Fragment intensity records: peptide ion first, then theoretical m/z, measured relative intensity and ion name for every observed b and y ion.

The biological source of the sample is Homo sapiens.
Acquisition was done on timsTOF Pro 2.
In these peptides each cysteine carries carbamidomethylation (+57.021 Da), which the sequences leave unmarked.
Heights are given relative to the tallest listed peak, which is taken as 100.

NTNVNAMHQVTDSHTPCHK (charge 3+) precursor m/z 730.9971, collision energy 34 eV
330.141 87 b3
390.185 100 y6^2
429.209 44 b4
541.255 56 y4
541.738 52 y9^2
543.252 44 b5
642.303 46 y5
723.831 67 y12^2
745.330 21 b7
775.344 56 b14^2
779.362 62 y6
789.351 52 y13^2
825.868 80 b15^2
866.394 29 y7
881.891 67 y15^2
882.389 79 b8
931.425 84 y16^2
988.447 37 y17^2
1010.447 33 b9
1022.939 55 b18^2
1082.468 45 y9
1109.516 23 b10
1181.537 31 y10
1309.595 51 y11
1325.590 78 b12

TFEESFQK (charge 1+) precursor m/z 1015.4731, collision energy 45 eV
509.272 41 y4
594.241 69 b5
638.314 49 y5
741.309 100 b6
767.357 19 y6

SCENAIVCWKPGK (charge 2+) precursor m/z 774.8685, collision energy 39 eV
248.070 74 b2
301.187 40 y3
491.155 50 b4
562.193 100 b5
615.361 66 y5
675.277 62 b6
775.392 42 y6
874.460 45 y7
934.376 34 b8
987.544 34 y8
1058.582 35 y9
1120.455 45 b9
1172.625 35 y10
1301.667 63 y11

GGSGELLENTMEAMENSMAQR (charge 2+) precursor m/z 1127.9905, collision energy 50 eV
374.215 74 y3
388.146 32 b5
501.230 38 b6
505.255 100 y4
592.287 47 y5
706.330 25 y6
743.357 67 b8
835.373 53 y7
857.400 23 b9
958.448 23 b10
966.413 55 y8
1037.450 31 y9
1089.488 48 b11
1166.493 32 y10
1297.533 35 y11
1398.581 35 y12
1512.624 67 y13

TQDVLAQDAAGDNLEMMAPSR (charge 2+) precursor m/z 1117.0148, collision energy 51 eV
345.140 78 b3
359.204 93 y3
430.241 53 y4
444.209 77 b4
557.293 98 b5
561.281 93 y5
628.330 97 b6
692.322 85 y6
756.389 100 b7
871.416 69 b8
934.448 98 y8
942.453 64 b9
1013.490 50 b10
1048.491 67 y9
1185.538 38 b12
1477.641 86 y14
1676.737 45 y16